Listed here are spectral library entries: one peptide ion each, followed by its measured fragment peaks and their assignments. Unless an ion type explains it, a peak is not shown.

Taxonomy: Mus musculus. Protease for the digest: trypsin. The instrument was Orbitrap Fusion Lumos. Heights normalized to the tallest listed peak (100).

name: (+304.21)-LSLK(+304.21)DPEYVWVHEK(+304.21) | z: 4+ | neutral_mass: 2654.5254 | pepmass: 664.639
#M/Z	norm. int.	label
110.071	29	imm H
136.075	28	imm Y
159.091	33	imm W
227.102	9	internal-PE
305.214	35	tag ion
390.303	14	a1
418.298	48	b1
451.319	100	y1
505.329	8	b2
580.361	41	y2
717.420	64	y3
816.488	13	y4
1002.565	9	y5
1050.715	12	b4
1165.741	80	b5
1363.841	7	a7
1391.836	74	b7
1526.905	16	a8
1554.899	48	b8
1653.966	35	b9
2655.526	15	parent
Conf.: 99%

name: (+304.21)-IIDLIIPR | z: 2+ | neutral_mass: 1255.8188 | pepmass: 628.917
#M/Z	norm. int.	label
175.119	10	y1
227.175	3	internal-LI
255.145	28	y2-17
272.171	31	y2
305.214	10	tag ion
342.202	8	internal-IDL
368.229	5	y3-17
385.255	7	y3
390.303	10	a1
418.298	21	b1
455.286	6	internal-IDLI
498.339	5	y4
531.382	7	b2
611.423	100	y5
646.409	47	b3
726.450	7	y6
759.493	40	b4
839.534	15	y7
872.576	29	b5
985.660	7	b6
Conf.: 99%

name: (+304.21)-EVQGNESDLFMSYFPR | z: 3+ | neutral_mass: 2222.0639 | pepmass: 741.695
#M/Z	norm. int.	label
120.080	23	imm F
136.075	7	imm Y
172.071	8	internal-GN
175.118	14	y1
223.107	4	internal-SY-28
226.082	5	internal-NE-18
244.092	6	internal-NE
251.102	4	internal-SY
255.145	38	y2-17
272.171	36	y2
283.103	7	internal-GNE-18
301.114	7	internal-GNE
305.214	5	tag ion
348.137	5	internal-FMS-18
364.132	6	internal-MSY-18
366.147	5	internal-FMS
382.142	5	internal-MSY
402.213	12	y3-17
406.261	9	a1
419.239	22	y3
434.256	85	b1
505.330	14	a2
515.314	13	b2-18
533.325	92	b2
582.303	23	y4
633.388	9	a3
643.372	4	b3-18
661.383	98	b3
669.334	67	y5
718.404	46	b4
782.361	5	y6-18
800.374	90	y6
804.451	4	a5
815.419	6	b5-17
832.446	34	b5
929.427	4	y7-18
944.465	5	b6-17
947.442	100	y7
961.489	43	b6
1031.495	4	b7-17
1048.521	6	b7
1060.525	40	y8
1146.521	21	b8-17
1163.546	56	b8
1175.552	27	y9
1262.583	33	y10
1276.630	10	b9
1391.625	6	y11
Conf.: 99%